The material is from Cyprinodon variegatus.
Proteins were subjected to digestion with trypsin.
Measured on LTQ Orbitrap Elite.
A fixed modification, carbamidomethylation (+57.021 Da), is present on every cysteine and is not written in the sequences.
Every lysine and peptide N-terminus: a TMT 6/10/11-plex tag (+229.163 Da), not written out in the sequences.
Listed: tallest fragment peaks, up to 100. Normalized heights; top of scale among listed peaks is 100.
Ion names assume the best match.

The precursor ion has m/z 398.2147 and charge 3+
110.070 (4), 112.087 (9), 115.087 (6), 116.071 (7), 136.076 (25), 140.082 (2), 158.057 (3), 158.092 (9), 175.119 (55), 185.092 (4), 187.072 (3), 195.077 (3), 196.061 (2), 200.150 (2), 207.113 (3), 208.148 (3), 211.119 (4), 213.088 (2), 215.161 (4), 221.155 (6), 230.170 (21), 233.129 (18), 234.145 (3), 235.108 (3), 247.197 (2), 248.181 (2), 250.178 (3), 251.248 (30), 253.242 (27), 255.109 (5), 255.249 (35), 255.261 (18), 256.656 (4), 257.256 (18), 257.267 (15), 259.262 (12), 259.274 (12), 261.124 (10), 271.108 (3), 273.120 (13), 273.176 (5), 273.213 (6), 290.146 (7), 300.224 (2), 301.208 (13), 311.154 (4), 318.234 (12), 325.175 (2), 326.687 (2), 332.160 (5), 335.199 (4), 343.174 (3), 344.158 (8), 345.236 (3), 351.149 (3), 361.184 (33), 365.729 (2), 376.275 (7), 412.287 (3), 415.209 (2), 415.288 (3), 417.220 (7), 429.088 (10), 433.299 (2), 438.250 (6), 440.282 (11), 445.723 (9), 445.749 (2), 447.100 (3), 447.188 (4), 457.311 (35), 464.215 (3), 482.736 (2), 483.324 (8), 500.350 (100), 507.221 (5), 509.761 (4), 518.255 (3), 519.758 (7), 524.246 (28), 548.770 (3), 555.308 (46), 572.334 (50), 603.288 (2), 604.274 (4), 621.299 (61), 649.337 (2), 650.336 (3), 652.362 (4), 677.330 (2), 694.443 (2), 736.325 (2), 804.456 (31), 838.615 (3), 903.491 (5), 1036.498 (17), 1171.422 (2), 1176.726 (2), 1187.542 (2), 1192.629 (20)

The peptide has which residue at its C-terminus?
Arginine (R).

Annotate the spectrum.
112.087 (imm. R-17) | 136.076 (imm. Y) | 158.092 (y1-17) | 175.119 (y1) | 185.092 (int DP-28) | 187.072 (int AD) | 207.113 (int YA-28) | 213.088 (int DP) | 230.170 (whole tag) | 233.129 (int PY-28) | 235.108 (int YA) | 261.124 (int PY) | 273.120 (y2-17) | 273.213 (a1) | 290.146 (y2) | 301.208 (b1) | 311.154 (y5^2) | 326.687 (b4-17^2) | 332.160 (int PYA) | 335.199 (b4^2) | 343.174 (y3-18) | 344.158 (y3-17) | 361.184 (y3) | 440.282 (b2-17) | 447.188 (int DPYA) | 457.311 (b2) | 507.221 (y4-17) | 509.761 (b7^2) | 524.246 (y4) | 555.308 (b3-17) | 572.334 (b3) | 603.288 (y5-18) | 604.274 (y5-17) | 621.299 (y5) | 652.362 (b4-17) | 736.325 (y6) | 903.491 (b6) | 1192.629 (precursor)

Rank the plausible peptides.
1. ARDPYADR: 0.99

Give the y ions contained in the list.
y1, y2, y3, y4, y5 and y6.

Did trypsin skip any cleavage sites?
The enzyme failed to cut after R2, giving a count of 1.

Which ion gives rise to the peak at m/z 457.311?
The ion b2 accounts for m/z 457.311: the first 2 residues (AR), charge 1+.

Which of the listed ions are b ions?
b1, b2, b3, b4, b6 and b7.